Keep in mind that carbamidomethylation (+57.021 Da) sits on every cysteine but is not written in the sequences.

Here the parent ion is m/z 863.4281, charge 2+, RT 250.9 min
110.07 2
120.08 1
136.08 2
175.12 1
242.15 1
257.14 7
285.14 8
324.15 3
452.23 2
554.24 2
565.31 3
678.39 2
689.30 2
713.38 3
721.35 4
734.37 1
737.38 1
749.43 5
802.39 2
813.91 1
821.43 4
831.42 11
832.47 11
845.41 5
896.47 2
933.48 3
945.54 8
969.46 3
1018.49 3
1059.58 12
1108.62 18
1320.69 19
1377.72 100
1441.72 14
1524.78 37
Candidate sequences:
  HFGPDYLM(+15.99)ALLGGYR	99%
Theoretical neutral mass: 1724.8345 Da | Precursor error: +4.2 ppm | Bond coverage: 8 of 14 | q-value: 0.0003 | Taxon: Toxoplasma gondii | Order not fixed by the main ion series: H1-F2, G3-D5, Y6-L7, G12-Y14
Annotation: imm(H) 110.07, imm(F) 120.08, imm(Y) 136.08, y1 175.12, a2 257.14, b2 285.14, b3-H2O 324.15, y4 452.23, b5 554.24, y5 565.31, y6 678.39, y7 749.43, precursor-CH4SO++ 831.42, y8-CH4SO 832.47, y8 896.47, y10-CH4SO 1108.62, y12-CH4SO 1320.69, y13-CH4SO 1377.72, y13 1441.72, y14-CH4SO 1524.78

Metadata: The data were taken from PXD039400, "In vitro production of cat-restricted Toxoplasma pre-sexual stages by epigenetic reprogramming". The study's record names Homo sapiens and Toxoplasma gondii RH. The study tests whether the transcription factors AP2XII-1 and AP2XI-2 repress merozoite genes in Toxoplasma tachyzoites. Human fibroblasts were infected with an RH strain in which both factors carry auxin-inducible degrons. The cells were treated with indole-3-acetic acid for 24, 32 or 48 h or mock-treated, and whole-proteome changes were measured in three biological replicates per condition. The protease used was trypsin. The instrument was Q Exactive HF.